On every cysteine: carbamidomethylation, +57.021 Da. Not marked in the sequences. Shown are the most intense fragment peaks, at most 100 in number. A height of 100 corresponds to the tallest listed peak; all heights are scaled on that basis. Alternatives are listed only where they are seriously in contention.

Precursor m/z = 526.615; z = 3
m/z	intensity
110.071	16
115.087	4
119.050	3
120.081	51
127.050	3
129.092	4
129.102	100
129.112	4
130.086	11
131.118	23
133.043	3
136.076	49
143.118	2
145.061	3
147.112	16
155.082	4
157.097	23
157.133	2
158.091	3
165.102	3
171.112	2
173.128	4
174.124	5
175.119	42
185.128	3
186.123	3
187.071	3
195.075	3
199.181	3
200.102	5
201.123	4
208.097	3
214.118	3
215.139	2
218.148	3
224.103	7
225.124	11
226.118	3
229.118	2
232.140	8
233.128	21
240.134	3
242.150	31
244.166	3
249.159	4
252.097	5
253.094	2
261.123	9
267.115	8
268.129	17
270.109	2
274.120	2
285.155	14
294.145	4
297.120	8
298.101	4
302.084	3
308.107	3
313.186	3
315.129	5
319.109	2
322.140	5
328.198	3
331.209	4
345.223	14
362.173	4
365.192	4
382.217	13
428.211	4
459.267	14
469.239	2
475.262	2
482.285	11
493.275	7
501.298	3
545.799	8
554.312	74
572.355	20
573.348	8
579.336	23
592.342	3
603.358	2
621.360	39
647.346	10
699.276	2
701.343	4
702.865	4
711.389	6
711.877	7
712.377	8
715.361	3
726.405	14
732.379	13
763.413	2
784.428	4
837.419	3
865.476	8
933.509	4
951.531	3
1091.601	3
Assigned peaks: 175.119 = y1; 345.223 = y3; 482.285 = y4; 579.336 = y5; 726.405 = y6; 554.312 = y9^2; 647.346 = y11^2; 157.097 = b1; 285.155 = b2; 158.091 = y1-17; 233.128 = y4-17^2; 865.476 = y7-17; 545.799 = y9-17^2; 702.865 = y12-17^2; 268.129 = b2-17; 129.102 = a1; 328.198 = a3; 143.118 = int GI-28; 171.112 = int GI; 187.071 = int AD; 200.102 = int QA; 226.118 = int PQ; 315.129 = int QAD; 382.217 = int PQR; 110.071 = imm. H; 120.081 = imm. F
Putative peptide: (+43.01)-LQADPQRFPHGIR
Confidence: 99%
Mods: carbamylation on the N-terminus
Monoisotopic mass: 1576.8223 Da
Explained intensity: 51%
Bond coverage: 8 of 12
Protein: Alpha-galactosidase A (GLA, P06280)
Protein positions: 106-118
Taxon: Homo sapiens
Order not fixed by the main ion series: A3-D4, P5-R7, G11-I12

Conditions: The sample under study is from Homo sapiens. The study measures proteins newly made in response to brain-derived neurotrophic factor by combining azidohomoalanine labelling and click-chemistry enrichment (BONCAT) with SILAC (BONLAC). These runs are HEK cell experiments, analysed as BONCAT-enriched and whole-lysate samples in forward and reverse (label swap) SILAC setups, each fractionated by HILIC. Sample details: material: cultured cells; fraction: HILIC fraction 13. Protease: trypsin. Frag. method: HCD.